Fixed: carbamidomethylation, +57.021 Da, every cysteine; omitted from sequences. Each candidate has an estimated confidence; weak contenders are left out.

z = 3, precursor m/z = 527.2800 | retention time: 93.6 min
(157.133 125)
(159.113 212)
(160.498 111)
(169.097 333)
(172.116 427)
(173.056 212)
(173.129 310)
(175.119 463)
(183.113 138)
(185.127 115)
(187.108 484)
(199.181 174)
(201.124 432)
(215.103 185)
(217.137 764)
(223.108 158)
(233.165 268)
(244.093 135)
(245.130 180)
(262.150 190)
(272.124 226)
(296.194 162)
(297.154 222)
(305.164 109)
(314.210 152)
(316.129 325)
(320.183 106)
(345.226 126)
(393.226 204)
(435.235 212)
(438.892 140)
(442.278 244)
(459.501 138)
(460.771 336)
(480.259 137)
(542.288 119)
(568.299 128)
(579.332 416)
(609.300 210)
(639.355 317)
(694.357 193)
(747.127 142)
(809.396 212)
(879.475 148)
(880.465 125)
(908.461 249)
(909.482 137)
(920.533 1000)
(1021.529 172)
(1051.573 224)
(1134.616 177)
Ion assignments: 175.12 [y1]; 639.36 [y5]; 320.18 [y5++]; 920.53 [y8]; 460.77 [y8++]; 1051.57 [y9]; 215.10 [b2]; 272.12 [b3]; 694.36 [b14-H2O++]; 187.11 [a2]; 244.09 [DGA internal]
Putative IDs:
1. VDGASVMPAIHDVLR: 0.90
Modifications: none; Calculated mass: 1578.8188 Da; Error: -0.4 ppm; Matched intensity: 30%; Backbone bonds with an ion: 6 of 14; Order taken from the database: V1-D2, A4-V6, P8-I10, H11-L14
Probably mixed in: MITVLIVDDHPAVR (3+, m/z 526.96): 245.13 [b2]; 345.23 [y3]; 442.28 [y4]; 809.40 [y7]; 908.46 [y8]

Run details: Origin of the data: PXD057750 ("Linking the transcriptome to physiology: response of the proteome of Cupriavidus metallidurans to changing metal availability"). The sample under study is from Cupriavidus metallidurans CH34. Experimental condition: medium: Tris-buffered mineral salt medium with sodium gluconate. Digestion: trypsin. Precursors were fragmented using HCD; instrument: Orbitrap Exploris 480.